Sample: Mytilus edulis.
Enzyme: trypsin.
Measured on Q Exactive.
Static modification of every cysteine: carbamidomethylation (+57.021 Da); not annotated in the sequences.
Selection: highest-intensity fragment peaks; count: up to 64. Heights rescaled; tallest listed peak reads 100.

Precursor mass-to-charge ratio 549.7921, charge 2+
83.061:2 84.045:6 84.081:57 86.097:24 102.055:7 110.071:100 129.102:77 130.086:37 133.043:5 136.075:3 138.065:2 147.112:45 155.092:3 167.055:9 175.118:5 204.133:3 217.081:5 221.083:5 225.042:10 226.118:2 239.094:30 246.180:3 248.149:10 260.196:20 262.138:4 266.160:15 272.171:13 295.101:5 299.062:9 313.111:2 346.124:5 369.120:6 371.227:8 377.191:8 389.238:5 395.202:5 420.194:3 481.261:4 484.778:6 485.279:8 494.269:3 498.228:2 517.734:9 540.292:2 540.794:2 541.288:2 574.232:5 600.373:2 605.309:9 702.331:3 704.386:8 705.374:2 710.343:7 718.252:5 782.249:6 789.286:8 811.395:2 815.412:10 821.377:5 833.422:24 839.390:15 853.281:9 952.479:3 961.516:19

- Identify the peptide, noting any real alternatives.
  * HKEVTDELK 99%

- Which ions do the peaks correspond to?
  84.045 -> E-H2O immonium | 84.081 -> K-NH3 immonium | 86.097 -> L/I immonium | 102.055 -> E immonium | 110.071 -> H immonium | 129.102 -> y(1)-H2O | 130.086 -> y(1)-NH3 | 147.112 -> y(1) | 217.081 -> int(TD) | 248.149 -> b(2)-H2O | 260.196 -> y(2) | 266.160 -> b(2) | 346.124 -> int(TDE) | 371.227 -> y(3)-H2O | 377.191 -> b(3)-H2O | 389.238 -> y(3) | 395.202 -> b(3) | 420.194 -> b(7)++ | 481.261 -> y(8)++ | 494.269 -> b(4) | 605.309 -> y(5) | 704.386 -> y(6) | 710.343 -> b(6) | 811.395 -> a(7) | 815.412 -> y(7)-H2O | 821.377 -> b(7)-H2O | 833.422 -> y(7) | 839.390 -> b(7) | 961.516 -> y(8)

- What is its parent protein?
  Spectrin beta chain (MEDL_33066, A0A8S3SNE2), residues 738 to 746.